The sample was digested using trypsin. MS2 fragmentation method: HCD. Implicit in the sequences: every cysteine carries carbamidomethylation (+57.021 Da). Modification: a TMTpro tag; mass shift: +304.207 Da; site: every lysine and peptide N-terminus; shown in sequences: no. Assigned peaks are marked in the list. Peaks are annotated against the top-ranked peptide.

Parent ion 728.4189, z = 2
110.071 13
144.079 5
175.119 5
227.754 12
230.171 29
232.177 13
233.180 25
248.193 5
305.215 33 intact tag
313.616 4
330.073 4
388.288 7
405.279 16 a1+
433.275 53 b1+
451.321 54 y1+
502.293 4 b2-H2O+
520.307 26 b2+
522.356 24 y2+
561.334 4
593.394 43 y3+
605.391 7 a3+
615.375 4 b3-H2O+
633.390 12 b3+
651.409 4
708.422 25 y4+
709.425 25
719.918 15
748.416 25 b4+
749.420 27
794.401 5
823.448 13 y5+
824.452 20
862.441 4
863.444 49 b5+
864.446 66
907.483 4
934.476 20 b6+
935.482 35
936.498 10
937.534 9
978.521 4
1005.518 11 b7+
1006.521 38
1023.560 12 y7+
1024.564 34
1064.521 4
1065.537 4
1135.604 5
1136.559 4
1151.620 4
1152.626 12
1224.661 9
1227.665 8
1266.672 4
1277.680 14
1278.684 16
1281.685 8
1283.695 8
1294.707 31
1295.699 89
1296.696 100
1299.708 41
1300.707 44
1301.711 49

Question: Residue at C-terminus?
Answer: K = lysine.

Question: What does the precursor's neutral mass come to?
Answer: First m/z − 1.00728, then × 2: 1454.823 Da.

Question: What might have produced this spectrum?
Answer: QSLDDAAK [near certain, 99%]

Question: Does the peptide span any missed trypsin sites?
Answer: None were missed.

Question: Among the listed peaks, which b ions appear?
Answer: b1, b2, b3, b4, b5, b6 and b7.

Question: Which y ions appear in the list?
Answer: y1, y2, y3, y4, y5 and y7.

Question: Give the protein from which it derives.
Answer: Desmoplakin (DSP, P15924), residues 1467 to 1474.